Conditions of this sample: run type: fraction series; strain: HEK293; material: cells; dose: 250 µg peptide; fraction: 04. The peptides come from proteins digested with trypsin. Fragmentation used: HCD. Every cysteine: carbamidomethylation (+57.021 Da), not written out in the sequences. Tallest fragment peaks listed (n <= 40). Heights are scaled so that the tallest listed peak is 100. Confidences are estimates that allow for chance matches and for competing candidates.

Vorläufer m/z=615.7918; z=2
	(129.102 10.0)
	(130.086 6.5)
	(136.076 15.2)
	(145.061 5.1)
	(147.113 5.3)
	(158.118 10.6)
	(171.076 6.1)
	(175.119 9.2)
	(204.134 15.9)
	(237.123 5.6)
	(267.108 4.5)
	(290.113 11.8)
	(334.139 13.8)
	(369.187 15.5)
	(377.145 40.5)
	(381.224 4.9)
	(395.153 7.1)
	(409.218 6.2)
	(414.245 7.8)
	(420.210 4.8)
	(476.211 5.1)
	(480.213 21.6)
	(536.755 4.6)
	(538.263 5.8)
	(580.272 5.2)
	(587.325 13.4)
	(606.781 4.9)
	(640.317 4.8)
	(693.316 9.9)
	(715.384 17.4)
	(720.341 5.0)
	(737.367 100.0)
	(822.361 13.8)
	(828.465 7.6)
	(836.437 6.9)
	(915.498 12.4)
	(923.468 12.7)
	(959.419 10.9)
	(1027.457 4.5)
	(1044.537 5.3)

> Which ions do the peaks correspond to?
175.119 [y_1], 640.317 [y_5], 737.367 [y_6], 369.187 [y_6(2+)], 836.437 [y_7], 923.468 [y_8], 145.061 [b_1], 395.153 [b_3], 720.341 [y_6-NH3], 290.113 [b_2-H2O], 377.145 [b_3-H2O], 476.211 [b_4-H2O], 136.076 [imm(Y)]

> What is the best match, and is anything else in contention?
[+43.0058]-TYSVPAHQER
Conf.: near certain
Runners-up: none found

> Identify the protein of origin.
Holocytochrome c-type synthase (HCCS, P53701), residues 50 to 59.

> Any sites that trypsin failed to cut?
No.

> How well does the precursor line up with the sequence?
The calculated m/z equals 615.7967; accordingly, the error equals -8.0 ppm.

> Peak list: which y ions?
y1, y5, y6, y7 and y8.